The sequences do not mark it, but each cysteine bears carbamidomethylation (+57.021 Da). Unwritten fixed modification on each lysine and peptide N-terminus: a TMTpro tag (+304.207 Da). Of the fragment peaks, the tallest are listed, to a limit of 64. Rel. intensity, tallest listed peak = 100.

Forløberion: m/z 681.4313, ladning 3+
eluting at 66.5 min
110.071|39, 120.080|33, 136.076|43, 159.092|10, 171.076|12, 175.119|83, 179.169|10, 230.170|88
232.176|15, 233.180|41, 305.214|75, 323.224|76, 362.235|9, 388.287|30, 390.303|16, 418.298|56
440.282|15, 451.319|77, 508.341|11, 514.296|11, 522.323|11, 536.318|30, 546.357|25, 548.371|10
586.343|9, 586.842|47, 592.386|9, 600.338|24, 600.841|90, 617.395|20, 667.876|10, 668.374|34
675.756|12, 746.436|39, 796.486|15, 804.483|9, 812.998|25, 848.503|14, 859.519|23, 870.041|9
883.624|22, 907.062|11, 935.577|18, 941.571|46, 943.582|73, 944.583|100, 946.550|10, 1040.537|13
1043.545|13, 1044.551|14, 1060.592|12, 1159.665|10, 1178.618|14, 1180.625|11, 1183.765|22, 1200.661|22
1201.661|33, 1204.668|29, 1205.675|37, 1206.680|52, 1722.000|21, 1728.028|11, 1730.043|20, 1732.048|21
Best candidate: LQAEISNVKK, confident
Molecular formula: C73[13C]21H163N17[15N]6O25 | Mass error: +0.2 ppm | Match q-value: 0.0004 | Protein match: Keratin, type II cytoskeletal 1b (KRT77, Q7Z794) | Protein's organism: Homo sapiens | Order not fixed by the main ion series: none
Marked peaks:
451.319,y1
883.624,y2
1183.765,y5
592.386,y5++
812.998,y9++
418.298,b1
546.357,b2
617.395,b3
746.436,b4
859.519,b5
946.550,b6
1060.592,b7
1159.665,b8
796.486,b9++
804.483,y9-NH3++
390.303,a1
675.756,precursor-NH3+++
305.214,intact tag

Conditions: Sample: Homo sapiens. The sample was digested using trypsin. For these measurements the instrument was Orbitrap Exploris 480 and fragmentation was done by HCD.